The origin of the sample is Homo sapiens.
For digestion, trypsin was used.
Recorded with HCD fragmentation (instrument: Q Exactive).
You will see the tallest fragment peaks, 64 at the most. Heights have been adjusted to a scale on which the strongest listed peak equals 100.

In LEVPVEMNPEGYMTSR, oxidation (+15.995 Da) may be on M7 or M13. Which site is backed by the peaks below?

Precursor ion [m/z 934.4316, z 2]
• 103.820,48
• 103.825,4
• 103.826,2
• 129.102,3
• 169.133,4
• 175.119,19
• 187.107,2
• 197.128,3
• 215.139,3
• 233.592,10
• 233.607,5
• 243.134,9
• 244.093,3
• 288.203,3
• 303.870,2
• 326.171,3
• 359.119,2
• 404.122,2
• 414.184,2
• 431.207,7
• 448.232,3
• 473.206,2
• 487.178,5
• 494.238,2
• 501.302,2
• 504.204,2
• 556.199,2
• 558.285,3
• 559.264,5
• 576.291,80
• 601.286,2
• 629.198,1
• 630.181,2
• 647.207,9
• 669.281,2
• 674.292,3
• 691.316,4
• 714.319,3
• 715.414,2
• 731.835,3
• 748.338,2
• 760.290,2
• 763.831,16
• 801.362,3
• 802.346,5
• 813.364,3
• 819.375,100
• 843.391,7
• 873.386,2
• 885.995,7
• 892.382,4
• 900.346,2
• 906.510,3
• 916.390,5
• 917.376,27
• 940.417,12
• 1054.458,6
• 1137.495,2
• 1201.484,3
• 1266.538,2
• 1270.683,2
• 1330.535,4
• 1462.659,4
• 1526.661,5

On the basis of y6 at 714.319, y8 at 940.417 and y9 at 1054.458, the site that fits is M7, not M13. site: M7 | peptide: LEVPVEM[Oxidation]NPEGYMTSR.

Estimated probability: 99%
Peak annotations: {"y1": 175.119, "y13²⁺": 763.831, "y8": 940.417, "b2": 243.134, "y9": 1054.458, "y13": 1526.661, "y11": 1330.535, "y13-CH4SO": 1462.659, "y10": 1201.484, "a2": 215.139, "y13-CH4SO²⁺": 731.835, "y14²⁺": 813.364, "y6": 714.319, "y11-CH4SO": 1266.538, "b10-NH3": 1137.495, "y4": 494.238}